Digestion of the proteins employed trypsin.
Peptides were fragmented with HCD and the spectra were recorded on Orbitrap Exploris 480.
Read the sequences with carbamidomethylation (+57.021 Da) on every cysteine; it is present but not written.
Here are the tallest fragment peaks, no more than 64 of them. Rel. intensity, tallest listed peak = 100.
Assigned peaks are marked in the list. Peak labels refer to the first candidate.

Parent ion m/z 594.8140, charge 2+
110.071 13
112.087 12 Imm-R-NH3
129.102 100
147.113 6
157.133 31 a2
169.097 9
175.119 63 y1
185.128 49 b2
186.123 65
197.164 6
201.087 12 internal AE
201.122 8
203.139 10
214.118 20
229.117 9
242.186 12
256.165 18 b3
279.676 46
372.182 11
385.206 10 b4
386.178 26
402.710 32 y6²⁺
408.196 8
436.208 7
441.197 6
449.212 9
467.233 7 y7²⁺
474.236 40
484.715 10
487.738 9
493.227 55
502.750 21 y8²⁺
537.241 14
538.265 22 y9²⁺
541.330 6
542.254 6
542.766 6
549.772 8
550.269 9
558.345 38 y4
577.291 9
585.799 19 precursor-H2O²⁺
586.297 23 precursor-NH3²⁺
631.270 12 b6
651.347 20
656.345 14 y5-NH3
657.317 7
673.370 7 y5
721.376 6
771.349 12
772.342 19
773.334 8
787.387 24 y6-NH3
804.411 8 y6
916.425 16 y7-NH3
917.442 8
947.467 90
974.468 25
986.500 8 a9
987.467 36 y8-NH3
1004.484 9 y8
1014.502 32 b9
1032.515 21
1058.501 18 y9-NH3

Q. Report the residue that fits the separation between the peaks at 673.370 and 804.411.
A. Here the gap is 131.041, a match for methionine (M) with its residue mass of 131.040.

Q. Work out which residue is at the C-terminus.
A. R = arginine.

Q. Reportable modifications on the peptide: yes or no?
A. No, nothing to report.

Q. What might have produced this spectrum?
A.
1. LAAEMDNLRR, probability 0.99

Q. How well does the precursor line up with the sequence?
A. The expected m/z is 594.8113, making the error +4.5 ppm.

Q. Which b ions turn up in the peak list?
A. b2, b3, b4, b6 and b9.